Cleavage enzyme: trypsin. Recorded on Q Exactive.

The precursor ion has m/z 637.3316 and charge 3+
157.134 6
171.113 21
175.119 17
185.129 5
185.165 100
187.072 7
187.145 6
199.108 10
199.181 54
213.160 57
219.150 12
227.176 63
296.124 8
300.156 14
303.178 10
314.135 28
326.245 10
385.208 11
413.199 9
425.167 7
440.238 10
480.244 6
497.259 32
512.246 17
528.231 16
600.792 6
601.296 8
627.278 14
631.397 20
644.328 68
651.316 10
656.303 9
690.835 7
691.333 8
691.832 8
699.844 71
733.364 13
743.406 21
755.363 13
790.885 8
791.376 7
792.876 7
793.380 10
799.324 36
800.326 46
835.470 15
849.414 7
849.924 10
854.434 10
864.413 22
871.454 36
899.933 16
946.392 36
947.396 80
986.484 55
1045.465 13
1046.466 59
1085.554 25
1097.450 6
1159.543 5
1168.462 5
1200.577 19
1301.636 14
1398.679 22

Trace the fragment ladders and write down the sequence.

Precursor record: m/z 637.3316 | charge 3+ | neutral mass 1908.973 Da.

y ladder as read from the C-terminus, with water plus a proton (19.018) as the base:
y1 175.119: +156.101 = R
y2 303.178: +128.059 = Q
y3 440.238: +137.060 = H
y4 497.259: +57.021 = G
y5 644.328: +147.069 = F
y7 871.454: +227.126 = a gap that fits A + R, or L/I + N, or Q + V (order open)
y8 986.484: +115.030 = D
y9 1085.554: +99.070 = V
y10 1200.577: +115.023 = D
y11 1301.636: +101.059 = T
y12 1398.679: +97.043 = P
What is left from the last y ion to MH+: 511.30 = residues left unassigned

The b-ion series, read from the N-terminus, with a start of 1.007 (one proton):
b2 213.160: +212.153 = a gap that fits L/I + V (order open)
b3 326.245: +113.085 = L/I

Given the precursor mass, the b ion at 326.245 and the y ion at 1398.679 break bonds that are 186.06 apart: a gap that fits W, or A + D, or E + G (order open)

The steps fix {212.153}L{186.06}PTDVD{227.126}FGHQR, where a mass stands for residues that they leave open. Each L may be isoleucine.

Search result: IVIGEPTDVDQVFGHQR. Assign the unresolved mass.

212.153 = IV (calculated 212.152)
186.06 = GE (calculated 186.064)
227.126 = QV (calculated 227.127)
Calculated mass 1908.969 Da; observed 1908.973 Da.

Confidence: high
Marked peaks:
internal-IG: 171.113
y1: 175.119
a2: 185.165
internal-GE: 187.072
internal-PT: 199.108
b2: 213.160
internal-PTD-H2O: 296.124
internal-IGE: 300.156
y2: 303.178
internal-PTD: 314.135
b3: 326.245
y3: 440.238
y4: 497.259
internal-PTDVD: 528.231
y10^2: 600.792
y10^2 iso1: 601.296
y5: 644.328
y11^2: 651.316
y12-H2O^2: 690.835
y12-NH3^2: 691.333
y12-NH3^2 iso1: 691.832
y12^2: 699.844
y13-H2O^2: 755.363
y14^2: 792.876
y14^2 iso1: 793.380
y15^2: 849.414
y7-NH3: 854.434
y7: 871.454
y8: 986.484
y9: 1085.554
y10: 1200.577
y11: 1301.636
y12: 1398.679
Probable co-eluting peptide: LLVFGDDYSSR (2+, m/z 636.32): b2 227.176, y4 512.246, y5 627.278, y7 799.324, y8 946.392, y9 1045.465